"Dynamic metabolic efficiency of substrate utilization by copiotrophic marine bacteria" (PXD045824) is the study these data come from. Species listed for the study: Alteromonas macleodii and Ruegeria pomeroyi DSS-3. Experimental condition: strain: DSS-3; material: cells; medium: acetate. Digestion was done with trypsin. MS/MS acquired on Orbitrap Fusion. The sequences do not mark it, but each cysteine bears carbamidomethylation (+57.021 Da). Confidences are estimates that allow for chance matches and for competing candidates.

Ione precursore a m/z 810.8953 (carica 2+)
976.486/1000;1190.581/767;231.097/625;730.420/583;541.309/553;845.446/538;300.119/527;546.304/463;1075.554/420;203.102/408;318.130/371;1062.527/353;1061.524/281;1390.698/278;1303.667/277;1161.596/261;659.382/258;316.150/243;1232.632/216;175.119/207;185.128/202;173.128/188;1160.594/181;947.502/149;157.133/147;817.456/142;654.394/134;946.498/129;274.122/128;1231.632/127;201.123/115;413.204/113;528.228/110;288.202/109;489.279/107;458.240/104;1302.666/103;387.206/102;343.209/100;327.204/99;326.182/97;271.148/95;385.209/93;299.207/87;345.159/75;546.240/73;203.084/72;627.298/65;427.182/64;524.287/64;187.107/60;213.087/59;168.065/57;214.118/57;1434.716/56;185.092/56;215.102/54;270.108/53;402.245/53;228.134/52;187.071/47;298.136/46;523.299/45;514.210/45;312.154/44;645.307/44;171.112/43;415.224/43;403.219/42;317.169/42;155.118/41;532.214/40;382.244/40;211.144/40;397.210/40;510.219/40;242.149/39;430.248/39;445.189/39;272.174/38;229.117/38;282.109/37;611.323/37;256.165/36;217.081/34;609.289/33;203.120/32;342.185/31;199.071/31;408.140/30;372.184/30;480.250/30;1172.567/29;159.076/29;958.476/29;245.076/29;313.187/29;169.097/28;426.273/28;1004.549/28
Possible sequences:
* TESIDVMDALGSNIR (99%)
Modifications: none; Molecular formula: C66H113N19O26S; Intensity explained: 61%; Bonds covered: 13 of 14; From protein: NADH-quinone oxidoreductase (nuoG, Q5LPS5); Precursor neutral mass: 1619.776 Da
Explained peaks: 976.486: y9+; 1190.581: y11+; 231.097: b2+; 730.420: y7+; 845.446: y8+; 300.119: b3-H2O+; 546.304: y5+; 1075.554: y10+; 203.102: a2+; 318.130: b3+; 1390.698: y13+; 1303.667: y12+; 659.382: y6+; 316.150: internal SID; 175.119: y1+; 173.128: internal SI-CO; 201.123: internal SI; 413.204: b4-H2O+; 528.228: b5-H2O+; 288.202: y2+; 489.279: y4+; 546.240: b5+; 627.298: b6-H2O+; 187.107: internal DV-CO; 213.087: b2-H2O+; 215.102: internal DV; 402.245: y3+; 228.134: internal NI; 187.071: internal DA; 645.307: b6+; 171.112: internal LG; 242.149: internal ALG; 445.189: internal ESID; 229.117: internal ID; 217.081: internal ES; 199.071: internal ES-H2O; 372.184: internal LGSN; 1172.567: y11-H2O+; 159.076: internal DA-CO; 958.476: y9-H2O+
Probably co-isolated: ALMAAVDEYIPTPAR, 2+, precursor 809.42. Ions: 185.128: b2+; 343.209: y3+; 387.206: b4+; 458.240: b5+; 541.309: y5+; 654.394: y6+; 817.456: y7+; 946.498: y8+; 1061.524: y9+; 1160.594: y10+; 1231.632: y11+; 1302.666: y12+